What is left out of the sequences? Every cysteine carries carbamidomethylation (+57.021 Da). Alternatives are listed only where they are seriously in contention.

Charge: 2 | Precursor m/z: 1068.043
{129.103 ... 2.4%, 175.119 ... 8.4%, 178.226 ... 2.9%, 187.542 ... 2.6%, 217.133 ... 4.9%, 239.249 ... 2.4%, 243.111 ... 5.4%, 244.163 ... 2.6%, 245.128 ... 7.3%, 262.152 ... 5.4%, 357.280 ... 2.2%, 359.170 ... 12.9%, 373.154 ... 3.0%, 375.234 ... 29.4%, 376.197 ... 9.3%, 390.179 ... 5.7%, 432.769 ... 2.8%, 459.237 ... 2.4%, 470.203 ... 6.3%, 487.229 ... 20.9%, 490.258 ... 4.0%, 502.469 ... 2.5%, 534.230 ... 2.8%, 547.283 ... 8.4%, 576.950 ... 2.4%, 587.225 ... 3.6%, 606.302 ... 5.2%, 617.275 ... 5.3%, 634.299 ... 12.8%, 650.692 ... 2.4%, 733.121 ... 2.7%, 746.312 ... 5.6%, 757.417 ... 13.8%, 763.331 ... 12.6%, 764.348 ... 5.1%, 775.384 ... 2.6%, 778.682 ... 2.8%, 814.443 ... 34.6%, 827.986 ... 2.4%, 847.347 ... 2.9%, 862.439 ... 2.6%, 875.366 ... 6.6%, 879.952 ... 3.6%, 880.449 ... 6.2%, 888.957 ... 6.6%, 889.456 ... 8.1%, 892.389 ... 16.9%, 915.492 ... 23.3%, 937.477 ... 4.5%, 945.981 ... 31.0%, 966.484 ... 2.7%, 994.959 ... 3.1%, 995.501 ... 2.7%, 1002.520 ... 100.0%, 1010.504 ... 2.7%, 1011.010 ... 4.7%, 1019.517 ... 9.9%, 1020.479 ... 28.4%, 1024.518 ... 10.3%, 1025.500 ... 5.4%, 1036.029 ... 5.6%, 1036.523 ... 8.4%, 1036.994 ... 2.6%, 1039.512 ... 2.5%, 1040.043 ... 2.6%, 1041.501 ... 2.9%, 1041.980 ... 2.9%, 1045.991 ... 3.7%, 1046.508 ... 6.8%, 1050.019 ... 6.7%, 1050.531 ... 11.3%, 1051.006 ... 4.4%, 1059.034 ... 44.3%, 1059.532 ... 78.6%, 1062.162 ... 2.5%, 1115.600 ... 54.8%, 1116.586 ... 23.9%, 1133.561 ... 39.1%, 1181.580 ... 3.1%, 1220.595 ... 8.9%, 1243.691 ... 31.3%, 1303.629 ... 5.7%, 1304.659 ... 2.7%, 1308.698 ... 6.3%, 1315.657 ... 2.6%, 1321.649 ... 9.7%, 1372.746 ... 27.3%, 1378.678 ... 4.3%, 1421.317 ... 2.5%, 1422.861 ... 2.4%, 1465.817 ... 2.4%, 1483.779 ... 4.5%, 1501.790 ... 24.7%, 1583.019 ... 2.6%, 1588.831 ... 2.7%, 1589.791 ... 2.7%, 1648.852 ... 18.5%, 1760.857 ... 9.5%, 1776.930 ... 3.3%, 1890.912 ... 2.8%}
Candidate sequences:
- PFNQFEEKISTGPLGDLSR (confident)
Mods: none
Elemental formula: C95H147N25O31
Calculated monoisotopic mass: 2134.0695 Da
Cleavages seen: 17 of 18
Measured neutral mass: 2134.071 Da
Residues whose order the peaks leave open: P13-L14
Ions assigned:
175.12 → y1
217.13 → a2
243.11 → int NQ
245.13 → b2
262.15 → y2
359.17 → b3
375.23 → y3
390.18 → int FNQ
459.24 → a4
470.20 → b4-17
487.23 → b4
490.26 → y4
547.28 → y5
606.30 → a5
617.28 → b5-17
634.30 → b5
746.31 → b6-17
757.42 → y7
763.33 → b6
814.44 → y8
875.37 → b7-17
879.95 → y16-18^2
880.45 → y16-17^2
888.96 → y16^2
889.46 → y16^2 13C
892.39 → b7
915.49 → y9
937.48 → b17^2
945.98 → y17^2
1002.52 → y10
1010.50 → y18-18^2
1011.01 → y18-17^2
1019.52 → y18^2
1020.48 → b8
1059.03 → precursor-18^2
1059.53 → precursor-17^2
1115.60 → y11
1133.56 → b9
1220.60 → b10
1243.69 → y12
1303.63 → b11-18
1321.65 → b11
1372.75 → y13
1378.68 → b12
1483.78 → y14-18
1501.79 → y14
1648.85 → y15
1760.86 → b16
1776.93 → y16

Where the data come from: Sample conditions: run type: standard. The fragments were produced by HCD. Material: synthetic peptides.